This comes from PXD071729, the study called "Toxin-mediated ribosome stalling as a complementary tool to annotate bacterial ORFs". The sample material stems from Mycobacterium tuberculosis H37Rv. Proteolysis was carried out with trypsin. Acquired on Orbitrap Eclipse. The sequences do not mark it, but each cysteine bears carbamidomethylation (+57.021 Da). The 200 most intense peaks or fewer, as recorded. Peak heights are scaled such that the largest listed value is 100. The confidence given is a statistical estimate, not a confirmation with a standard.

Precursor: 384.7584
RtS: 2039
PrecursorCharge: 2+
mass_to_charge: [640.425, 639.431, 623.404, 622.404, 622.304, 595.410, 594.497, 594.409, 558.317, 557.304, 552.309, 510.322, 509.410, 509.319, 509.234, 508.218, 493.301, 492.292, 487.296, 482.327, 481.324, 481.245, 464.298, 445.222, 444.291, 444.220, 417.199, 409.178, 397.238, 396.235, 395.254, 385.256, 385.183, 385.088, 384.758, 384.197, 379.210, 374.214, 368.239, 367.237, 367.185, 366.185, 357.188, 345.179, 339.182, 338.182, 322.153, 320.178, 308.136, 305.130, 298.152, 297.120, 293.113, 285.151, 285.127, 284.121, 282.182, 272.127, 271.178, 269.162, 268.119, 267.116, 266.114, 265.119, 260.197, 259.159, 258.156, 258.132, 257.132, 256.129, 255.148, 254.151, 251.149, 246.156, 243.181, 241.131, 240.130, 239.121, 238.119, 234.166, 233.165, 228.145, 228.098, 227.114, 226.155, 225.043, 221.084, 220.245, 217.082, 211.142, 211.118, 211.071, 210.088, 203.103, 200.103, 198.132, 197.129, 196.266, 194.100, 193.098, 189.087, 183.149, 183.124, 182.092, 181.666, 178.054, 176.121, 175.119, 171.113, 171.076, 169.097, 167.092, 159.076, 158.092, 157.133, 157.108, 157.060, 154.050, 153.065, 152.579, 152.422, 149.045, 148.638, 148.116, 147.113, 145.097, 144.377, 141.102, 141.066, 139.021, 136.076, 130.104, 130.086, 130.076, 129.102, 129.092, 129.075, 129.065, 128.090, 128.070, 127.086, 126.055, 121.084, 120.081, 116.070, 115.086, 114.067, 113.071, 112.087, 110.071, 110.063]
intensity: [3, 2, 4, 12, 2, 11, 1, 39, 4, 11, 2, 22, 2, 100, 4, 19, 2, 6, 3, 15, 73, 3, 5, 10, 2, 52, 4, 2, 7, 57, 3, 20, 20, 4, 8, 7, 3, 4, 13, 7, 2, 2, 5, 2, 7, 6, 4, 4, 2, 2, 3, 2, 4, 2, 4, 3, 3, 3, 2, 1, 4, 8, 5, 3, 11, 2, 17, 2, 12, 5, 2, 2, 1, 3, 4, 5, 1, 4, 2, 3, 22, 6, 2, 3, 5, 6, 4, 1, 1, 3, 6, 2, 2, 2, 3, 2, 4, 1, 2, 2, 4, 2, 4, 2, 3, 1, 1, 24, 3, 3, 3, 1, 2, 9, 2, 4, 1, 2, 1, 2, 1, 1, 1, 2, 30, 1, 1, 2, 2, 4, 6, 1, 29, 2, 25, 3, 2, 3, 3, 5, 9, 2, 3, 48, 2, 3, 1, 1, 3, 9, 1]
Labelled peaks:
y1 147.113
y2 260.197
b2 228.145
b4 396.235
b5 509.319
b6 622.404
y1-H2O 129.102
y1-NH3 130.086
b2-NH3 211.118
b4-NH3 379.210
b5-NH3 492.292
b5-H2O++ 246.156
a4 368.239
a5 481.324
a6 594.409
precursor++ 384.758
int. PAL 282.182
immonium R-NH3 112.087
y1-H2O M+1 130.104
y1 M+1 148.116
b4 M+1 397.238
a5 M+1 482.327
b5 M+1 510.322
a6 M+1 595.410
b6 M+1 623.404
Top hit: RAPALIK - 80%
Neutral mass: 767.502 Da